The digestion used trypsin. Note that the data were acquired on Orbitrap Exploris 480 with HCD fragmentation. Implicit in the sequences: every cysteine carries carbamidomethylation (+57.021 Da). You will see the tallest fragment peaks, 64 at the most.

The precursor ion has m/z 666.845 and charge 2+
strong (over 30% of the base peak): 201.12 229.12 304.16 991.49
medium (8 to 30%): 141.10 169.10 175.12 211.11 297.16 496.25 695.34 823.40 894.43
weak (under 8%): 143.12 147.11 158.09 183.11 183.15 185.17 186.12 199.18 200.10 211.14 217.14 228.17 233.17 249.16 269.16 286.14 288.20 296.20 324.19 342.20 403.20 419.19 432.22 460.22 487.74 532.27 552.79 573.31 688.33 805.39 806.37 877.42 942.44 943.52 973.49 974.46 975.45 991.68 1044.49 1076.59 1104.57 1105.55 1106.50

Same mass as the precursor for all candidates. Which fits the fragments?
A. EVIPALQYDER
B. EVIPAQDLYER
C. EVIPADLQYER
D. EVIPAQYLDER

Candidate D: EVIPAQYLDER.

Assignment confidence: 99%
Explained peaks: PA-CO internal = 141.10 | y1-NH3 = 158.09 | PA internal = 169.10 | y1 = 175.12 | IP-CO internal = 183.15 | AQ internal = 200.10 | a2 = 201.12 | b2-H2O = 211.11 | IP internal = 211.14 | b2 = 229.12 | PAQ internal = 297.16 | y2 = 304.16 | b3-H2O = 324.19 | b3 = 342.20 | y6-H2O(2+) = 403.20 | y3 = 419.19 | PAQY internal = 460.22 | y8-NH3(2+) = 487.74 | y8(2+) = 496.25 | y4 = 532.27 | y9(2+) = 552.79 | PAQYL internal = 573.31 | PAQYLD internal = 688.33 | y5 = 695.34 | y6-H2O = 805.39 | y6-NH3 = 806.37 | y6 = 823.40 | y7 = 894.43 | y8-NH3 = 974.46 | y8 = 991.49 | y9 = 1104.57